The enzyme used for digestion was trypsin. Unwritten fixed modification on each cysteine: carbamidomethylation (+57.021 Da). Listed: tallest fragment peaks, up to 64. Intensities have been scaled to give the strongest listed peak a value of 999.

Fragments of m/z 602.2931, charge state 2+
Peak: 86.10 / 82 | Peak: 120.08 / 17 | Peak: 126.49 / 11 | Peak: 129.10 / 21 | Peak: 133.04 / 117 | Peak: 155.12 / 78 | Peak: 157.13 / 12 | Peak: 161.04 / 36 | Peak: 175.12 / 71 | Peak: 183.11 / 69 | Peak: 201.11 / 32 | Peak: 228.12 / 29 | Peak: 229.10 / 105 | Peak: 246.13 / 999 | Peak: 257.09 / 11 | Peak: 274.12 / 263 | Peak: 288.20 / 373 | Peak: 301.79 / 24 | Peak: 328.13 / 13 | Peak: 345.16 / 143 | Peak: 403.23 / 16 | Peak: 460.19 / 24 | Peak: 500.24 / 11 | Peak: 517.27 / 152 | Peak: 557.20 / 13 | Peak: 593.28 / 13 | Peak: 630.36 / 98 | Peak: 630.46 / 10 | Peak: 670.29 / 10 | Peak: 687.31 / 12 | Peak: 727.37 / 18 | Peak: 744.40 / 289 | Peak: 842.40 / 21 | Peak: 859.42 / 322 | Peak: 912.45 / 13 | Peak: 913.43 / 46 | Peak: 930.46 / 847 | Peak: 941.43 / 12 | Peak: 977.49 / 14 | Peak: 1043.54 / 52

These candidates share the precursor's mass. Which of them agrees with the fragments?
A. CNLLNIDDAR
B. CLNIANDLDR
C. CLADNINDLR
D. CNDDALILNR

The answer is C, CLADNINDLR.

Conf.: 0.99
What each peak is: 246.13 a2; 930.46 y8; 288.20 y2; 859.42 y7; 744.40 y6; 274.12 b2; 517.27 y4; 345.16 b3; 133.04 a1; 630.36 y5; 86.10 imm(L/I); 175.12 y1; 1043.54 y9; 913.43 y8-NH3; 460.19 b4; 842.40 y7-NH3; 727.37 y6-NH3; 403.23 y3; 557.20 b5-NH3; 593.28 parent-H2O++; 912.45 y8-H2O; 687.31 b6; 500.24 y4-NH3